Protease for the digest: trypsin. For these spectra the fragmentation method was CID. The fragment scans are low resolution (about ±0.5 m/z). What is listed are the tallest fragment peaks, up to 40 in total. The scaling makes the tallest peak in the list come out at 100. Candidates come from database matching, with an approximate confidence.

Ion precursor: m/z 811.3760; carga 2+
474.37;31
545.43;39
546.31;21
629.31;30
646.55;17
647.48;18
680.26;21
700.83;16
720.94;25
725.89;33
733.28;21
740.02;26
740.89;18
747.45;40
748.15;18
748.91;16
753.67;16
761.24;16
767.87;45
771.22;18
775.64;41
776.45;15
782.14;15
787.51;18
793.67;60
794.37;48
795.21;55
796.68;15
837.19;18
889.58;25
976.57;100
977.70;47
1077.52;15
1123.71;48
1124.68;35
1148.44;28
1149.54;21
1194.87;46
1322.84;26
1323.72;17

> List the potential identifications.
GNQGAAFSAASDAPTEK
Confidence: confident, 99%

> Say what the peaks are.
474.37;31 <y4>
545.43;39 <y5>
546.31;21 <?>
629.31;30 <b7-NH3>
646.55;17 <b7>
647.48;18 <?>
680.26;21 <?>
700.83;16 <?>
720.94;25 <?>
725.89;33 <y15^2>
733.28;21 <b8>
740.02;26 <?>
740.89;18 <?>
747.45;40 <y7>
748.15;18 <?>
748.91;16 <?>
753.67;16 <?>
761.24;16 <?>
767.87;45 <?>
771.22;18 <?>
775.64;41 <?>
776.45;15 <?>
782.14;15 <?>
787.51;18 <b9-NH3>
793.67;60 <?>
794.37;48 <?>
795.21;55 <?>
796.68;15 <?>
837.19;18 <?>
889.58;25 <y9>
976.57;100 <y10>
977.70;47 <y10 iso1>
1077.52;15 <b12>
1123.71;48 <y11>
1124.68;35 <y11 iso1>
1148.44;28 <b13>
1149.54;21 <b13 iso1>
1194.87;46 <y12>
1322.84;26 <y14>
1323.72;17 <y14 iso1>

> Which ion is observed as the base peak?
The peak at m/z 976.57 is y10: the last 10 residues (SAASDAPTEK), charge 1+.

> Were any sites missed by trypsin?
Missed sites: 0.

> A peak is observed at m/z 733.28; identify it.
It is b8 at m/z 733.28: the first 8 residues (GNQGAAFS), charge 1+.

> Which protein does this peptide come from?
Translation initiation factor IF-2 (infB, A0A1M6CDV7, Butyrivibrio fibrisolvens), residues 363 to 379.